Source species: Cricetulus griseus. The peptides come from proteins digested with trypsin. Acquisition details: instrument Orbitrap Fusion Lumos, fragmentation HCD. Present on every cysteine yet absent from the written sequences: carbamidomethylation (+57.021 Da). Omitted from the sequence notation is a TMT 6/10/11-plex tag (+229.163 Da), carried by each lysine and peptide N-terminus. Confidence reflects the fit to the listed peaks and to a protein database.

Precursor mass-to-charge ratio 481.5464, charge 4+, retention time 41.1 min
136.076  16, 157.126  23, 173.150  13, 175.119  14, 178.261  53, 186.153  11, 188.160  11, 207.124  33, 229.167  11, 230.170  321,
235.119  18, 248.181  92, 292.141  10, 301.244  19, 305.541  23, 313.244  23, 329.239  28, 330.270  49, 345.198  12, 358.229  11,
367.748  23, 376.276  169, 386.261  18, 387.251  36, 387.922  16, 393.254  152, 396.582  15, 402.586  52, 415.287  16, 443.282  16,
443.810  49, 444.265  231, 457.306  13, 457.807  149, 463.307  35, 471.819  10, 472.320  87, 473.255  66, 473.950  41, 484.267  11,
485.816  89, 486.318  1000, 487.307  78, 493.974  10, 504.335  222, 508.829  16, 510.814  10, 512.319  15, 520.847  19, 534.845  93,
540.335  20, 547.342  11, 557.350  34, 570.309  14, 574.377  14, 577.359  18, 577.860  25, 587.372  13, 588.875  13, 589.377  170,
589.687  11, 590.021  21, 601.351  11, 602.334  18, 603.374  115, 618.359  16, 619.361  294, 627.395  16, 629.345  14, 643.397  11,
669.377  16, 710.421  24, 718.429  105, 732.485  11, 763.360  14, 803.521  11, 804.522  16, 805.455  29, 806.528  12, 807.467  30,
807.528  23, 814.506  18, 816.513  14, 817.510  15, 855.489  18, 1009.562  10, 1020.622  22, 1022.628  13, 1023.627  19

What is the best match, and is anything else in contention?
{"VDLKGPHVDQK": "high"}

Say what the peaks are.
376.276 y1, 504.335 y2, 619.361 y3, 718.429 y4, 855.489 y5, 1009.562 y7, 493.974 y9^3, 329.239 b1, 444.265 b2, 557.350 b3, 457.807 b4^2, 486.318 b5^2, 534.845 b6^2, 603.374 b7^2, 402.586 b7^3, 710.421 b9^2, 473.950 b9^3, 487.307 y2-NH3, 601.351 y3-H2O, 602.334 y3-NH3, 301.244 a1, 207.124 int(PH-CO), 235.119 int(PH), 292.141 int(GPH), 415.287 int(KG), 643.397 int(DLKG), 230.170 tag ion